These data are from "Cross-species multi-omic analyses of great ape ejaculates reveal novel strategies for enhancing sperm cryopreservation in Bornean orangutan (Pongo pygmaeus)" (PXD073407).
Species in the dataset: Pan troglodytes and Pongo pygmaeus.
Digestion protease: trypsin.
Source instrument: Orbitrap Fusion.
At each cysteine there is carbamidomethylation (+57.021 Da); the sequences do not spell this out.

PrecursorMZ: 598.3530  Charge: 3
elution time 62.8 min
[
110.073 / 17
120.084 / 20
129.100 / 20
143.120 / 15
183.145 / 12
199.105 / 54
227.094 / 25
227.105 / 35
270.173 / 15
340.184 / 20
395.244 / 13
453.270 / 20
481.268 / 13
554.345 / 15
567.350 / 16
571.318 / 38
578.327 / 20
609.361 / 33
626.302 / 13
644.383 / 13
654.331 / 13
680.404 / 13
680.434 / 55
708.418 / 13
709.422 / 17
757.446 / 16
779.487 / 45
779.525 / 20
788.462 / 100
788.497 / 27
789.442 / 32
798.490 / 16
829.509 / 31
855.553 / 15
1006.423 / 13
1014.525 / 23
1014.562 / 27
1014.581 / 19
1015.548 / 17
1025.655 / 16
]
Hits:
1. VKPELLVPEPLFQGVK (highly likely, 90%)
Mods: none | Molecular formula: C86H141N19O22 | Mass error: -7.1 ppm | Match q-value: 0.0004
Labelled peaks: immonium F 120.084; int. PEL 340.184; int. PELL 453.270; b5+ 567.350; y5+ 578.327; b6+ 680.434; b7+ 779.487; y7+ 788.462; y9+ 1014.562